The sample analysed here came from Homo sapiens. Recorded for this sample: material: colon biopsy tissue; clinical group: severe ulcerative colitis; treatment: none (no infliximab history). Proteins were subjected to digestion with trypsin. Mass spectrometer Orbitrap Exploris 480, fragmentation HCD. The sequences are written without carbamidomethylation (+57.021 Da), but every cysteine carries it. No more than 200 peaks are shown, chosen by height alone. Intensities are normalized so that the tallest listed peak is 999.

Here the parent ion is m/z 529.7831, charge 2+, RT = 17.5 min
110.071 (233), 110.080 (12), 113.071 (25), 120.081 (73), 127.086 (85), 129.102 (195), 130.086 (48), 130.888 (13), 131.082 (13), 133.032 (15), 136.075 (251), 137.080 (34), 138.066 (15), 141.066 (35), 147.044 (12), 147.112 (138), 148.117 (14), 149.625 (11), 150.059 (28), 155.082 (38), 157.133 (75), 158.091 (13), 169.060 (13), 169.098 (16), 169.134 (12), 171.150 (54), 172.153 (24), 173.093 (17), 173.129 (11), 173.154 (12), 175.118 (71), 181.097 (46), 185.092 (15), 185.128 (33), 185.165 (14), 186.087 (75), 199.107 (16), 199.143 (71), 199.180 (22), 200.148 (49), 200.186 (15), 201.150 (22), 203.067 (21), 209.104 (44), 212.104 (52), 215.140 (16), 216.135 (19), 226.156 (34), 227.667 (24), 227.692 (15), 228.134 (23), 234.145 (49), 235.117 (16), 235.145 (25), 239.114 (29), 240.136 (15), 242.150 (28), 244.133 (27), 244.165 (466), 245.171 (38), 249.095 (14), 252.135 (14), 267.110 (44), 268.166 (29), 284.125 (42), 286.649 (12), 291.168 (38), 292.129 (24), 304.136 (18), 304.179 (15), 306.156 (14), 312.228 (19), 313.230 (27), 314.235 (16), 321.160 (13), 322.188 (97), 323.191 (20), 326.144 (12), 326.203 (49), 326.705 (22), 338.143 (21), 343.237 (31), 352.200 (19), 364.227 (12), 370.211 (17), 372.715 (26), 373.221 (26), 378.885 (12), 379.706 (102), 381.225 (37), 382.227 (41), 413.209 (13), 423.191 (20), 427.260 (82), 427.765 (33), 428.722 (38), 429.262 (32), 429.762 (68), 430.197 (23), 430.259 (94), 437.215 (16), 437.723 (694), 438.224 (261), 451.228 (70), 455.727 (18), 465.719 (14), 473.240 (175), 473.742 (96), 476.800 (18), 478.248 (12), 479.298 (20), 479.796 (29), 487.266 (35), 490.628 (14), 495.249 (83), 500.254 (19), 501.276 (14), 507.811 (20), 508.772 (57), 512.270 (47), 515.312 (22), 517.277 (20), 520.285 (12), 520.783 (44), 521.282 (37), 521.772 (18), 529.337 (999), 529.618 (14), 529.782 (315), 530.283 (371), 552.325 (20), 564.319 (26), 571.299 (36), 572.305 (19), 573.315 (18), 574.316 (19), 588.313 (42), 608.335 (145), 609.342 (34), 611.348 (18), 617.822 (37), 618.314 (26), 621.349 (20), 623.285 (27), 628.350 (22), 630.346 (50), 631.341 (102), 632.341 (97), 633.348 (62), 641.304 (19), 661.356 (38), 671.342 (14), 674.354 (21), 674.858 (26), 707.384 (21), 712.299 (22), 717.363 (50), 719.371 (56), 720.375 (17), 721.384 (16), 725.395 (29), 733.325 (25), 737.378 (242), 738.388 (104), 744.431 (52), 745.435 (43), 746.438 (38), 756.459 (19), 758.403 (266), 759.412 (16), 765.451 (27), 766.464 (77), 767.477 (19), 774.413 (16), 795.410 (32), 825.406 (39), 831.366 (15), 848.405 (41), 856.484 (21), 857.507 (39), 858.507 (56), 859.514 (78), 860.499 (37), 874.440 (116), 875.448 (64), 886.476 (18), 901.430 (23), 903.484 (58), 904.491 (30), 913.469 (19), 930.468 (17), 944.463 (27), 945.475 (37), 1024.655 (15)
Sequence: LAHEIGFGSK, probability 99%
PTMs: none | Monoisotopic mass: 1057.5556 Da | Share of listed intensity explained: 39% | Bonds covered: 8 of 9 | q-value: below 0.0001 | From protein: Parkinson disease protein 7 (PARK7, Q99497) | Position in protein: 113-122 | Protein's organism: Homo sapiens | Cleavage: one end was not made by the enzyme | Order not shown by the fragments: G6-F7
Fragment assignments:
- 110.071: imm. H
- 120.081: imm. F
- 129.102: y1-18
- 130.086: y1-17
- 147.112: y1
- 148.117: y1 13C
- 157.133: a2
- 185.128: b2
- 216.135: y2-18
- 234.145: y2
- 291.168: y3
- 292.129: internal-FGS
- 304.179: b3-18
- 322.188: b3
- 323.191: b3 13C
- 338.143: internal-AHE
- 413.209: b8(2+)
- 428.722: y8-18(2+)
- 437.215: internal-HEIG
- 437.723: y8(2+)
- 438.224: y8(2+) 13C
- 451.228: b4
- 473.240: y9(2+)
- 473.742: y9(2+) 13C
- 495.249: y5
- 520.783: parent-18(2+)
- 521.282: parent-18(2+) 13C
- 529.782: parent(2+)
- 530.283: parent(2+) 13C
- 564.319: b5
- 608.335: y6
- 609.342: y6 13C
- 719.371: y7-18
- 720.375: y7-18 13C
- 737.378: y7
- 738.388: y7 13C
- 874.440: y8
- 875.448: y8 13C
- 945.475: y9